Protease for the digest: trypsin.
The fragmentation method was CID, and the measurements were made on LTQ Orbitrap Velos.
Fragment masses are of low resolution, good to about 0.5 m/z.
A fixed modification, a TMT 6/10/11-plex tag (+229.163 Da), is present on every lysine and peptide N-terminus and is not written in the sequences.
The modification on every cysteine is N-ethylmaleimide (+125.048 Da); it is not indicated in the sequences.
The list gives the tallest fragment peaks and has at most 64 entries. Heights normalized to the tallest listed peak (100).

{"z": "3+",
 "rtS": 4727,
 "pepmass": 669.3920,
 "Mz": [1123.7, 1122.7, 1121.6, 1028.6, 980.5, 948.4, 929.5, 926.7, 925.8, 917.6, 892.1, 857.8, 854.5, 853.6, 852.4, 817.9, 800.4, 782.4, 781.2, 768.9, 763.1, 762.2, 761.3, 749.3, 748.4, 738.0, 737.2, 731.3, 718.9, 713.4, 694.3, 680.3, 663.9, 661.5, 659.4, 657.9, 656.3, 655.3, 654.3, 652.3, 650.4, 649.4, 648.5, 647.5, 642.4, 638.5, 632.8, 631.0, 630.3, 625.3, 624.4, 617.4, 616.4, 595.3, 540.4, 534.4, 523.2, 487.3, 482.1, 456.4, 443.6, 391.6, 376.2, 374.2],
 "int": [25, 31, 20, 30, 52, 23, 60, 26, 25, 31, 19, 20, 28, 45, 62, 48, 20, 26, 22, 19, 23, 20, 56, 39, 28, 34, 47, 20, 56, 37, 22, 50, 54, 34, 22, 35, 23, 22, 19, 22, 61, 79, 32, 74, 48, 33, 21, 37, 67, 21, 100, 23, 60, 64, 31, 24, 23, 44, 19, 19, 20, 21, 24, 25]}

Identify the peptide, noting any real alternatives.
* APIICVLGHVDTGK, almost certain, 99%

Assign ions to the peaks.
{"376.2": "y(1)", "534.4": "y(3)", "624.4": "b(4)", "625.3": "b(4) M+1", "630.3": "b(9)^2", "649.4": "y(4)", "731.3": "y(5)-NH3", "737.2": "b(11)^2", "748.4": "y(5)", "852.4": "b(5)", "1121.6": "b(8)"}

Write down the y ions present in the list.
y1, y3, y4 and y5.

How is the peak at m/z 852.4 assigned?
At m/z 852.4 the ion is b(5), which denotes the first 5 residues (APIIC), charge 1+.

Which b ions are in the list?
b4, b5, b8, b9 and b11.